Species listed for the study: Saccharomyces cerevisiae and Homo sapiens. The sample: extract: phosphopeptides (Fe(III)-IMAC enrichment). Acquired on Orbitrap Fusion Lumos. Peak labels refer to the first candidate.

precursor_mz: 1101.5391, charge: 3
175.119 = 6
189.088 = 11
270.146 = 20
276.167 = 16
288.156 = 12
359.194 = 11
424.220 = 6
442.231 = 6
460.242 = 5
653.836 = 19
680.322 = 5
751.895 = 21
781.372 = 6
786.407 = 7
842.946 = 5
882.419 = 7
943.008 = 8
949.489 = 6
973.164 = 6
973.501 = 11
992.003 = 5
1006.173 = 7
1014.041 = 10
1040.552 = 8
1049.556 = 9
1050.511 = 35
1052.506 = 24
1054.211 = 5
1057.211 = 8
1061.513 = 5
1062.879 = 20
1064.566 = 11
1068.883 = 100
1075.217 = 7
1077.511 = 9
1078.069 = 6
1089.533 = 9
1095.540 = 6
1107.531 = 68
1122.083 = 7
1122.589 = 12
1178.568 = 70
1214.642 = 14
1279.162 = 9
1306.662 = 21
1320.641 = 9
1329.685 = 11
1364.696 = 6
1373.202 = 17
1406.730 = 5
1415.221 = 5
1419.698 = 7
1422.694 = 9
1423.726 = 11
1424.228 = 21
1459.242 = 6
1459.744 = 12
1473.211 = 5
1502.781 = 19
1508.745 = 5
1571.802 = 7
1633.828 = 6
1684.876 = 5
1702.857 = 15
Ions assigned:
175.119 y(1)
276.167 y(2)
680.322 y(6)
781.372 y(7)
882.419 y(8)
1050.511 y(10)
1107.531 y(11)
1178.568 y(12)
1306.662 y(13)
653.836 y(13)^2
1502.781 y(15)
751.895 y(15)^2
992.003 y(19)^2
189.088 b(2)
288.156 b(3)
359.194 b(4)
460.242 b(5)
1077.511 b(11)
1320.641 b(13)
1419.698 b(14)
1633.828 b(16)
1571.802 y(16)-98
786.407 y(16)-98^2
842.946 y(17)-98^2
943.008 y(19)-98^2
1064.566 y(21)-98^2
1122.083 y(22)-98^2
1214.642 y(24)-98^2
1279.162 y(25)-98^2
1329.685 y(26)-98^2
1373.202 y(27)-98^2
1423.726 y(28)-98^2
1459.242 y(29)-98^2
270.146 b(3)-18
442.231 b(5)-18
1702.857 b(17)-98
1014.041 b(20)-98^2
1049.556 b(21)-98^2
1078.069 b(22)-98^2
1068.883 precursor-98^3
1095.540 precursor-18^3
1122.589 y(22)-98^2 13C
1424.228 y(28)-98^2 13C
1459.744 y(29)-98^2 13C
Peptide candidates:
1) TSVATSTEGKDKDVTLS[+79.9663]PVKAGPATTTSSETR | high
Formula: C133H229N38O57P; Monoisotopic mass: 3301.5926 Da; Explained intensity: 81%